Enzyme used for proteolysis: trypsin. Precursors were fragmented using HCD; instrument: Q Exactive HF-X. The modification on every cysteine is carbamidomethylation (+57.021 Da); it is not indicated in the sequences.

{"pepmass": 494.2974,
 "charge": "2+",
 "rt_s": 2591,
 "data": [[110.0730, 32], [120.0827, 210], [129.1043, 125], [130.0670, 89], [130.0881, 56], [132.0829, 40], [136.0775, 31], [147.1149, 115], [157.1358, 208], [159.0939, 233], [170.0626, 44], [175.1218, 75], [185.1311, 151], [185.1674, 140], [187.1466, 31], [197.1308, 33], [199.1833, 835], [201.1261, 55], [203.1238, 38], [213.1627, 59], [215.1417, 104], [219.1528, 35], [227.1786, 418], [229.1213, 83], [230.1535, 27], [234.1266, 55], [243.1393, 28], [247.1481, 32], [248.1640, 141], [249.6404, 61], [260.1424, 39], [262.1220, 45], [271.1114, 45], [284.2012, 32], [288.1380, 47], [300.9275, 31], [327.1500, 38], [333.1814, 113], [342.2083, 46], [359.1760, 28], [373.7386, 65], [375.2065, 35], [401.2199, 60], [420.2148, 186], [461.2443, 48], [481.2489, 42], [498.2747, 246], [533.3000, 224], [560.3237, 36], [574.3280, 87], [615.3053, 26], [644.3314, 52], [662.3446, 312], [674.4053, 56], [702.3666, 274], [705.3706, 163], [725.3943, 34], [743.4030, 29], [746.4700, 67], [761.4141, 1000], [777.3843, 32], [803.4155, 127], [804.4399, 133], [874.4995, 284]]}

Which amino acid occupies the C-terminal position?
K, lysine.

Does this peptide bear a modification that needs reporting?
The answer is no.

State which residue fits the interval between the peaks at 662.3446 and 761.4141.
The spacing of 99.0695 matches valine (V), whose residue mass is 99.0684.

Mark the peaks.
mz,ion
761.4141,y7
199.1833,a2
227.1786,b2
662.3446,y6
874.4995,y8
533.3000,y5
420.2148,y4
185.1674,int(LV-CO)
129.1043,y1-H2O
147.1149,y1
333.1814,y3
215.1417,int(EL-CO)
229.1213,int(VE)
213.1627,int(LV)
130.0881,y1-NH3
201.1261,int(LS)
644.3314,y6-H2O
342.2083,int(LVE)
743.4030,y7-H2O
243.1393,int(EL)

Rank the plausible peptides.
ILVELSGEK
Match confidence: 99%
Apparently also in the isolation window: WTGFPPER (2+), giving y1 175.1218, b2 288.1380, y3 401.2199, y4 498.2747, y6 702.3666, y7 803.4155